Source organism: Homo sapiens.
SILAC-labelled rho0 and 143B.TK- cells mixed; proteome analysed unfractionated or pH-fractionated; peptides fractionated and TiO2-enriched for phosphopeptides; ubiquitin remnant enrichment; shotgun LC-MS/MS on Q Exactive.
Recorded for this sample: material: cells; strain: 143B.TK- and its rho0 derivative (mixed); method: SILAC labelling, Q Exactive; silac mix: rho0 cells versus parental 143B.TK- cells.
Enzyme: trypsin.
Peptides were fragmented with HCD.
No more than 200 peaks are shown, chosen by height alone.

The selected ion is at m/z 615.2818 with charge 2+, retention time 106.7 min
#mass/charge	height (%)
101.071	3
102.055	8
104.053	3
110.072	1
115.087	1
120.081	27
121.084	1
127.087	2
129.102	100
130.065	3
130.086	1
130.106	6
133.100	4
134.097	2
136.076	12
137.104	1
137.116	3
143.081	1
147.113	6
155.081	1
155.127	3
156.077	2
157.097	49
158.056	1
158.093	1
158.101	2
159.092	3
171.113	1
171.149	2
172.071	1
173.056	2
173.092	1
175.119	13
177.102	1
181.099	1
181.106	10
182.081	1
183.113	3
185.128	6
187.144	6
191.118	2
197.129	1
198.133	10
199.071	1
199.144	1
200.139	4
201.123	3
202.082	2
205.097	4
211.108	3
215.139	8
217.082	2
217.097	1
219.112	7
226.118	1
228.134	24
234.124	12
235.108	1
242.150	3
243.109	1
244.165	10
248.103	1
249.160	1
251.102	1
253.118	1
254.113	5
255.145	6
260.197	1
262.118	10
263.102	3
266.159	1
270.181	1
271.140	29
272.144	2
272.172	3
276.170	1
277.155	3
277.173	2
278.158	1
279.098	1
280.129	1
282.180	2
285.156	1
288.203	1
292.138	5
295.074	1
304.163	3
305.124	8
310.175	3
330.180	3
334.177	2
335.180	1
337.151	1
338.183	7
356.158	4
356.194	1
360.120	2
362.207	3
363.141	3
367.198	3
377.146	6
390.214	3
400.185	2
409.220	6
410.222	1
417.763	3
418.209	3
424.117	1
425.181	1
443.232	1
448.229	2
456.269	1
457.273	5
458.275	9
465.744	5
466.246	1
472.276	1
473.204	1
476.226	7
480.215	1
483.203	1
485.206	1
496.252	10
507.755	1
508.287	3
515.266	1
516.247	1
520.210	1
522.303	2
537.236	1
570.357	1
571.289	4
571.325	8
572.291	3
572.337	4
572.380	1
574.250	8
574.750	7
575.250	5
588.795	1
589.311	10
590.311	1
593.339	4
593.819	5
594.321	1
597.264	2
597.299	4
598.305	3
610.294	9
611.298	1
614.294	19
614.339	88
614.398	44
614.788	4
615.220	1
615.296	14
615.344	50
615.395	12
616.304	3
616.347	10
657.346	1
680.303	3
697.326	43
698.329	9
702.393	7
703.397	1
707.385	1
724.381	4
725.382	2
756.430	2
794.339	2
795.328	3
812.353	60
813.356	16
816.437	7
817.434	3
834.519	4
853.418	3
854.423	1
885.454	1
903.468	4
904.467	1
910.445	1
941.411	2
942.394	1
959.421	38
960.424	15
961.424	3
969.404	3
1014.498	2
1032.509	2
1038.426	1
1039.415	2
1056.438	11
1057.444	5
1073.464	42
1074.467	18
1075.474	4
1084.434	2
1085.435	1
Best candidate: [Carbamyl]-INFDSNSAYR
How sure: 0.99
Modifications: carbamylation on the N-terminus
Formula: C52H76N16O19
Theoretical neutral mass: 1228.5473 Da
Bonds covered: 9 of 9
Precursor neutral mass: 1228.549 Da
Fragment annotation: {"120.081": "Imm-F", "121.084": "Imm-F iso1", "129.102": "a1", "130.106": "a1 iso1", "136.076": "Imm-Y", "157.097": "b1", "158.093": "y1-NH3", "158.101": "b1 iso1", "175.119": "y1", "202.082": "SN internal", "234.124": "NF-CO internal", "235.108": "AY internal", "254.113": "b2-NH3", "262.118": "NF internal", "263.102": "FD internal", "271.140": "b2", "272.144": "b2 iso1", "338.183": "y2", "377.146": "NFD internal", "390.214": "a3", "409.220": "y3", "410.222": "y3 iso1", "418.209": "b3", "480.215": "y8++", "496.252": "y4", "537.236": "y9++", "610.294": "y5", "611.298": "y5 iso1", "680.303": "y6-NH3", "697.326": "y6", "698.329": "y6 iso1", "794.339": "y7-H2O", "795.328": "y7-NH3", "812.353": "y7", "813.356": "y7 iso1", "941.411": "y8-H2O", "942.394": "y8-NH3", "959.421": "y8", "960.424": "y8 iso1", "961.424": "y8 iso2", "1056.438": "y9-NH3", "1057.444": "y9-NH3 iso1", "1073.464": "y9", "1074.467": "y9 iso1", "1075.474": "y9 iso2"}